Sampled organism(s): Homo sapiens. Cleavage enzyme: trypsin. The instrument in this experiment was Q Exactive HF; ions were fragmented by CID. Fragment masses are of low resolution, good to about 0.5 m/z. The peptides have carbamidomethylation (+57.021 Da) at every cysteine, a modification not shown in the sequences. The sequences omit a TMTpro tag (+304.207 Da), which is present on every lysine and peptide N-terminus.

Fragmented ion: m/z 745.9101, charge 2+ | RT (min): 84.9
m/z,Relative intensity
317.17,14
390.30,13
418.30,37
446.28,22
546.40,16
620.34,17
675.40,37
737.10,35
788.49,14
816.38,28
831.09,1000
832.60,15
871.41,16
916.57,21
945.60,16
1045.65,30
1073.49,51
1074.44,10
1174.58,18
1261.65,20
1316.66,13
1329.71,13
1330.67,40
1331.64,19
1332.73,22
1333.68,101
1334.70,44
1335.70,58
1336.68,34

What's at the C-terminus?
The residue is arginine (R).

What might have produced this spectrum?
LQELQEEAAR (0.99)

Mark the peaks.
1073.49 → y9+
418.30 → b1+
675.40 → b3+
737.10 → precursor-H2O++
1045.65 → b6+
816.38 → y7+
446.28 → y4+
916.57 → b5+
546.40 → b2+
788.49 → b4+
317.17 → y3+
390.30 → a1+
1074.44 → y9+ M+1

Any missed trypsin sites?
None were missed.

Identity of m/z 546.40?
It is b2+ at m/z 546.40: the first 2 residues (LQ), charge 1+.

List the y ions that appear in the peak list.
y3, y4, y7 and y9.